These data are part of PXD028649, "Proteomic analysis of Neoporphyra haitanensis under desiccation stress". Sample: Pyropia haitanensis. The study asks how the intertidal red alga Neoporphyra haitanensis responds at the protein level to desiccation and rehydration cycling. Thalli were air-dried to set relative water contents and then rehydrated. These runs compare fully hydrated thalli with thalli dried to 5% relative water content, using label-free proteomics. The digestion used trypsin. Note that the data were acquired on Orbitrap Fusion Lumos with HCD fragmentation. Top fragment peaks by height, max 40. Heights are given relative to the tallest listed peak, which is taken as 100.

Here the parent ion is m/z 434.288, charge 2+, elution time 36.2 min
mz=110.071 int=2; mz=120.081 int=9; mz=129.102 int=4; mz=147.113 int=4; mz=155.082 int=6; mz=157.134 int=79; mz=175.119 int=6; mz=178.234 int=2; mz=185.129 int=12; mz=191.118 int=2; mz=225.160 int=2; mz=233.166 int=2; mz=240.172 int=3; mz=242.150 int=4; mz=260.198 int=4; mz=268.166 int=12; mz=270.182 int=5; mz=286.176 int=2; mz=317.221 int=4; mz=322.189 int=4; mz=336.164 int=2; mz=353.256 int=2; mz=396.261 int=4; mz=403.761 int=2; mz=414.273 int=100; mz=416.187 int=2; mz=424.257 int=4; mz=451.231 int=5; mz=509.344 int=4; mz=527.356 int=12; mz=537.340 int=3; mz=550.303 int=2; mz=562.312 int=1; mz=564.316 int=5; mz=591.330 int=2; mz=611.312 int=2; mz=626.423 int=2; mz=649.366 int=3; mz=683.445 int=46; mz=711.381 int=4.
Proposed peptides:
- AIGVIPGIK, 99%
Modifications: none; Molecular formula: C41H74N10O10; Theoretical neutral mass: 866.5589 Da; Matched intensity: 79%; Cleavages seen: 7 of 8; Precursor neutral mass: 866.561 Da
Annotation: 129.102 y1-H2O; 147.113 y1; 155.082 int(PG); 157.134 a2; 185.129 b2; 242.150 b3; 260.198 y2; 268.166 int(IPG); 270.182 int(IGV); 317.221 y3; 396.261 y4-H2O; 414.273 y4; 527.356 y5; 626.423 y6; 683.445 y7